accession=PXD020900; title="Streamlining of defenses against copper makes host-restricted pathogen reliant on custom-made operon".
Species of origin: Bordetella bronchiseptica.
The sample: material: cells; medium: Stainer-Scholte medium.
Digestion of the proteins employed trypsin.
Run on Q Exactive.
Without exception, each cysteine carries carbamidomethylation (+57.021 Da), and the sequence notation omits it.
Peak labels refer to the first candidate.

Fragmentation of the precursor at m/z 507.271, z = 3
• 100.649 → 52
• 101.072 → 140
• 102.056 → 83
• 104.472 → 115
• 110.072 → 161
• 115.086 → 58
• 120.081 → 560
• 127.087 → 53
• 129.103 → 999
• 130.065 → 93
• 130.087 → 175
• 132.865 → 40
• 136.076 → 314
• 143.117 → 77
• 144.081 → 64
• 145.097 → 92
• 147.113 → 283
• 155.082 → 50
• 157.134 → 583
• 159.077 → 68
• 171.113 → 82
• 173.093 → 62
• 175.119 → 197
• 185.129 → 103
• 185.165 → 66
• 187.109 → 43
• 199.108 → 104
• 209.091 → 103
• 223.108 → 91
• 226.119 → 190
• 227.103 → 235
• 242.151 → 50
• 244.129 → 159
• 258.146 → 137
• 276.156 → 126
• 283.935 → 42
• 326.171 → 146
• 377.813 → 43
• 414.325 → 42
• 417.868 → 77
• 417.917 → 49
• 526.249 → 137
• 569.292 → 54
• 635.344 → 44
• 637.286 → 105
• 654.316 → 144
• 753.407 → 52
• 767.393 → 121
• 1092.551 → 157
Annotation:
147.113: y1+
276.156: y2+
526.249: y4+
654.316: y5+
767.393: y6+
1092.551: y9+
185.129: b2+
753.407: b7+
129.103: y1-H2O+
130.087: y1-NH3+
258.146: y2-H2O+
637.286: y5-NH3+
157.134: a2+
326.171: internal PEV
101.072: immonium Q
102.056: immonium E
136.076: immonium Y
Proposed peptide: ALDKPEVLQSYEK 99%
Molecular formula: C68H110N16O23 | Bonds covered: 7 of 12 | Source protein: Tripartite tricarboxylate transporter family receptor (L490_1500, A0ABR4R8Y7) | Neutral mass: 1518.791 Da